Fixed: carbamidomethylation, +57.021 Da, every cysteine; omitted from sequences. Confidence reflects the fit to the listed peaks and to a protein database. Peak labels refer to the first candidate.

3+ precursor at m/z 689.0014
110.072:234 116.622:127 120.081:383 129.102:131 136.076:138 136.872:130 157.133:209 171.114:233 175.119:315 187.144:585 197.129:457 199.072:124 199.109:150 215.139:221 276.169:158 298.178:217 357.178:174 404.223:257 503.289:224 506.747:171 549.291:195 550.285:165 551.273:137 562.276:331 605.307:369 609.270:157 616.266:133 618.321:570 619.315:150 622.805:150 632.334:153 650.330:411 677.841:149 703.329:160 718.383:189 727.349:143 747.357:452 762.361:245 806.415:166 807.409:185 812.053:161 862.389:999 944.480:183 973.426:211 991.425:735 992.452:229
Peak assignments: 175.12 [y1+ +R]; 276.17 [y2+ +T]; 404.22 [y3+ +Q]; 503.29 [y4+ +V]; 618.32 [y5+ +D]; 747.36 [y6+ +E]; 862.39 [y7+ +D]; 991.43 [y8+ +E]; 605.31 [b5+]; 718.38 [b6+ +L]; 973.43 [y8-H2O+]; 157.13 [a2+]; 120.08 [immonium F]
Leading candidate: ALLCFLDQLEDEDVQTR 0.99
Mods: only the fixed ones | Calculated mass: 2063.9834 Da | Explained intensity: 43% | From protein: Rho family-interacting cell polarization regulator 1 (Ripor1, Q4FZU8) | Species: Rattus norvegicus | Order not fixed by the main ion series: A1-F5, D7-L9

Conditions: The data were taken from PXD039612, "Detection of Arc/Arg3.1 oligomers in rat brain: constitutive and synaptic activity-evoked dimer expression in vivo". The biological source of the sample is Rattus norvegicus. Peptides were generated by digestion with trypsin. Spectra were recorded on Orbitrap Exploris 480 using HCD fragmentation.